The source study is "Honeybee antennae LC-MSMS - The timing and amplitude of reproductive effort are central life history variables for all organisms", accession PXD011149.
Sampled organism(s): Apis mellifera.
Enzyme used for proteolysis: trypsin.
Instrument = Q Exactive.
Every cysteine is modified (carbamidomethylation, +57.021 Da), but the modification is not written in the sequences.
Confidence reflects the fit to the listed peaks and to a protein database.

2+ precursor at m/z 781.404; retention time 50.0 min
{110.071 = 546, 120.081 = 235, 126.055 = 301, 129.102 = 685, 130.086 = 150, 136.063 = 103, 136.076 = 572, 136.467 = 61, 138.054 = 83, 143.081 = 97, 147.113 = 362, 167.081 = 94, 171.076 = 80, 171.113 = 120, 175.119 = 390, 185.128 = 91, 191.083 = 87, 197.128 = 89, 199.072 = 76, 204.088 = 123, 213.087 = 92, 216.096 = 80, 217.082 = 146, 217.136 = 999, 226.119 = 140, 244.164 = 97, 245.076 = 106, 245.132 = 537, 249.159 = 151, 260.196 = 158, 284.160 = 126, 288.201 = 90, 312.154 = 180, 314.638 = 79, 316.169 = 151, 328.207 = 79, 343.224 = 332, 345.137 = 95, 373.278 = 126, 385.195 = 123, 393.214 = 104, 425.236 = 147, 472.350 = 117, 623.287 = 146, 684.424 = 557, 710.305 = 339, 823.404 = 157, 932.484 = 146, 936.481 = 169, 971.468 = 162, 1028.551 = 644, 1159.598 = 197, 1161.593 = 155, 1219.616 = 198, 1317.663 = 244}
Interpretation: MLASMSQEPDVILK
Assignment confidence: very strong, 99%
Alternatives: n/a
Modifications: none; Chemical formula: C67H116N16O22S2; Calculated monoisotopic mass: 1560.7892 Da; Cleavages seen: 9 of 13; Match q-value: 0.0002; Protein: La protein homolog (411833, A0A7M7R780); Species: Apis mellifera; Order not shown by the fragments: M1-L2, S6-E8, P9-D10
Ion assignments: 217.136 (a2) | 129.102 (y1-H2O) | 1028.551 (y9) | 684.424 (y6) | 245.132 (b2) | 147.113 (y1) | 1317.663 (y12) | 1159.598 (y10) | 312.154 (internal PDV) | 260.196 (y2) | 316.169 (b3) | 130.086 (y1-NH3) | 425.236 (internal PDVI) | 373.278 (y3) | 385.195 (b4-H2O) | 472.350 (y4) | 345.137 (internal SQE)